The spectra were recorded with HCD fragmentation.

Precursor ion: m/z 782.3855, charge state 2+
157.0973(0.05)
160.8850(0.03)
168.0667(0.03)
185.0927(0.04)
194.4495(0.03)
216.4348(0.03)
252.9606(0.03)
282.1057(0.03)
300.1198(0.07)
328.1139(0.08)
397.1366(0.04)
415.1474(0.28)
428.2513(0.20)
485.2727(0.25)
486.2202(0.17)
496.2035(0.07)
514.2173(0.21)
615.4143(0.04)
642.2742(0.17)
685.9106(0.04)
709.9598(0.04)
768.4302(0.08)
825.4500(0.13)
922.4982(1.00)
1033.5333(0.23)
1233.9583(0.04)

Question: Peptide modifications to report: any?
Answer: The answer is no.

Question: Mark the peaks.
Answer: y4 428.2513, y5 485.2727, y8 768.4302, y9 825.4500, y10 922.4982, b2 185.0927, b3 300.1198, b4 415.1474, b5 514.2173, b6 642.2742, y11-NH3 1033.5333, b3-H2O 282.1057, b4-H2O 397.1366, b5-H2O 496.2035, a2 157.0973, a5 486.2202, internal-PDD 328.1139

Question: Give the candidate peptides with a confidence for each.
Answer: SPDDVQPGPSVGPPSK (confidence 0.99)

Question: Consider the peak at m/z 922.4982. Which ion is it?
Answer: m/z 922.4982 represents y10, namely the last 10 residues (PGPSVGPPSK), charge 1+.